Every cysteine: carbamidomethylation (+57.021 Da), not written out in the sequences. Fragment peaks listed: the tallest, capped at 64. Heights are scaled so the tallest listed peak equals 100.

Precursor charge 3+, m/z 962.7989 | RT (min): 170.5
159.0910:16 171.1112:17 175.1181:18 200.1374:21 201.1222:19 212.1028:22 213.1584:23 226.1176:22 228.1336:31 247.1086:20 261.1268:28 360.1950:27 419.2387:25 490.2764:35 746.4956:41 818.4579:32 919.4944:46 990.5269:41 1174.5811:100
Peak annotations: 175.1181 (y1+ +R) | 419.2387 (y3+ +PF) | 490.2764 (y4+ +A) | 818.4579 (y8+) | 919.4944 (y9+ +T) | 990.5269 (y10+ +A) | 247.1086 (b2+ +VM[+15.9949]) | 360.1950 (b3+ +L) | 171.1112 (internal-VA) | 212.1028 (internal-PN) | 261.1268 (internal-M[+15.9949]L)
Best candidate: VM[+15.9949]LMPEDDPNMTYIMVATGTGIAPFR
ID confidence: 85%
Modified residues: oxidation on M2
Monoisotopic mass: 2885.3472 Da
Intensity explained: 53%
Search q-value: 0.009
Neutral mass: 2885.375 Da

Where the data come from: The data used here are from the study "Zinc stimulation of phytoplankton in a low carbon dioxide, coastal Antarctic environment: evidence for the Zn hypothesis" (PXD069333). Sample conditions: organism: marine phytoplankton community (marine metagenome); material: seawater particulate biomass on GFF filter; setting: coastal Antarctic surface ocean, shipboard incubation. Proteolytic enzyme: trypsin. MS used: Orbitrap Fusion.